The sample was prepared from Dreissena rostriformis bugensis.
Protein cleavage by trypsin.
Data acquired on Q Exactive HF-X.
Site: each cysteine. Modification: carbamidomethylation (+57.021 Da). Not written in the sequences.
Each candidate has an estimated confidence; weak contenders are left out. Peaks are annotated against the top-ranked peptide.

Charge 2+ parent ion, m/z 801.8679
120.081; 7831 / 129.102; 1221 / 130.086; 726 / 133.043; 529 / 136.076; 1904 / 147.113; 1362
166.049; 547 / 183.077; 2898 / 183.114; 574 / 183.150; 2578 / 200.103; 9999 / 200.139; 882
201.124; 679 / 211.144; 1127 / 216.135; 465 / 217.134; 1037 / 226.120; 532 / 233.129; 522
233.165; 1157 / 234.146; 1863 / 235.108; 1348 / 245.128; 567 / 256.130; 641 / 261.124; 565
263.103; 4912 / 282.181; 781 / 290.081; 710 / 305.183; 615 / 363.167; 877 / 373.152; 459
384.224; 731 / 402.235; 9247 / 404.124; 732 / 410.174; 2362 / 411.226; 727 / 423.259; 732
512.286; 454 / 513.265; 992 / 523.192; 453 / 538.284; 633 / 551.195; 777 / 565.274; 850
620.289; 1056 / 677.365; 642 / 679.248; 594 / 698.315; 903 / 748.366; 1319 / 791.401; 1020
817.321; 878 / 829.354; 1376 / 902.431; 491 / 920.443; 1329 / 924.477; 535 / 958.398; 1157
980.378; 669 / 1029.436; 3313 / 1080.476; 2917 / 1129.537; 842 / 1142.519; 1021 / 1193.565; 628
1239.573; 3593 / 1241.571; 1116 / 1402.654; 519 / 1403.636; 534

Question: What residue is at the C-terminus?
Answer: That is lysine (K).

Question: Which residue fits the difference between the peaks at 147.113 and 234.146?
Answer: The match is serine (S): gap 87.033, residue mass 87.032.

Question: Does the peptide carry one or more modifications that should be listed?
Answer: None.

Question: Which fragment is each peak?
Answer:
* 120.081 = imm(F)
* 129.102 = y1-H2O+
* 130.086 = y1-NH3+
* 133.043 = imm(C(cam))
* 147.113 = y1+
* 216.135 = y2-H2O+
* 226.120 = int QP
* 234.146 = y2+
* 235.108 = a2+
* 256.130 = int PAS
* 263.103 = b2+
* 290.081 = int CE
* 305.183 = y3+
* 384.224 = y4-H2O+
* 402.235 = y4+
* 404.124 = int CEN
* 410.174 = b3+
* 512.286 = y5-H2O+
* 513.265 = y5-NH3+
* 551.195 = int CENF
* 677.365 = y6+
* 791.401 = y7+
* 902.431 = y8-H2O+
* 920.443 = y8+
* 1080.476 = y9+
* 1193.565 = y10+

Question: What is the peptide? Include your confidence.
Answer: FDFLCENFQPASK
Estimated confidence: very strong, 99%

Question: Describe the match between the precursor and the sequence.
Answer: Taking 801.8665 as the calculated m/z, the error equals +1.8 ppm.

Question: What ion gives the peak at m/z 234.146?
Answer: The peak at m/z 234.146 comes from y2+, that is, the last 2 residues (SK), charge 1+.

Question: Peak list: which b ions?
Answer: b2 and b3.